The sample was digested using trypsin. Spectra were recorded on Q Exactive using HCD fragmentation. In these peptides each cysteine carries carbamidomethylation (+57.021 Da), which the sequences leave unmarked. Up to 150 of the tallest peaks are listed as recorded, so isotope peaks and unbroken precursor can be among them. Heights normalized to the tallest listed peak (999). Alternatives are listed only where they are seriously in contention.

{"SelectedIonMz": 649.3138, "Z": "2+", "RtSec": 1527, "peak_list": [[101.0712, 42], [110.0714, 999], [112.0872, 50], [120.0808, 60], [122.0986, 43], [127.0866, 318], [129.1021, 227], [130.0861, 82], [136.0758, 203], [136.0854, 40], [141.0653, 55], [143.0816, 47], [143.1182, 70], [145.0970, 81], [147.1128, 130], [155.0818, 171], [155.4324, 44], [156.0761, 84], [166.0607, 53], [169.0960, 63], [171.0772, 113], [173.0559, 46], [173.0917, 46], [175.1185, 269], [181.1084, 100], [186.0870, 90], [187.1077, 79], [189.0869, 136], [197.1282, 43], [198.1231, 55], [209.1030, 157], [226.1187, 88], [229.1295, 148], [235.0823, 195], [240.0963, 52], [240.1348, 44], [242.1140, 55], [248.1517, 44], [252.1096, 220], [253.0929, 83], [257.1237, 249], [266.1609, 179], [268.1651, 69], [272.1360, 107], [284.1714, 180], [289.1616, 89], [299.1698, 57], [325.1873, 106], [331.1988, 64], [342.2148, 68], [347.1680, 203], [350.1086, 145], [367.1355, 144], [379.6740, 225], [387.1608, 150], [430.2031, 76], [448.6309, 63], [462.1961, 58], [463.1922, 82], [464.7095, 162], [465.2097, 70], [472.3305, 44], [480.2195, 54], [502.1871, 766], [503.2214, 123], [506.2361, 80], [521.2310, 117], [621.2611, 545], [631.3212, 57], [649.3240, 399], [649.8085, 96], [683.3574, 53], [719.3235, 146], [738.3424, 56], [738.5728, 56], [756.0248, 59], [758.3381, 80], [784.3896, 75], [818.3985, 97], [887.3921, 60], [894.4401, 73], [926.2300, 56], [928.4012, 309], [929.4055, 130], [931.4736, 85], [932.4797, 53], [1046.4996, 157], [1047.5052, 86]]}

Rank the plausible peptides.
1) NHDLVAETENR, 0.99

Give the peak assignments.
{"110.0714": "imm(H)", "112.0872": "imm(R-NH3)", "175.1185": "y1", "235.0823": "b2-NH3", "252.1096": "b2", "272.1360": "y2-NH3", "289.1616": "y2", "350.1086": "b3-NH3", "367.1355": "b3", "463.1922": "b4-NH3", "480.2195": "b4", "719.3235": "y6", "818.3985": "y7", "931.4736": "y8", "932.4797": "y8 isotope", "1046.4996": "y9", "1047.5052": "y9 isotope"}

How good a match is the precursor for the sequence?
Calculation gives m/z 649.3102, hence an error of +5.5 ppm.

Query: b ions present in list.
b2, b3 and b4.

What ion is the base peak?
m/z 110.0714, ion imm(H), the immonium ion of histidine.

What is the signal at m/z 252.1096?
m/z 252.1096 is labelled b2, which refers to the first 2 residues (NH), charge 1+.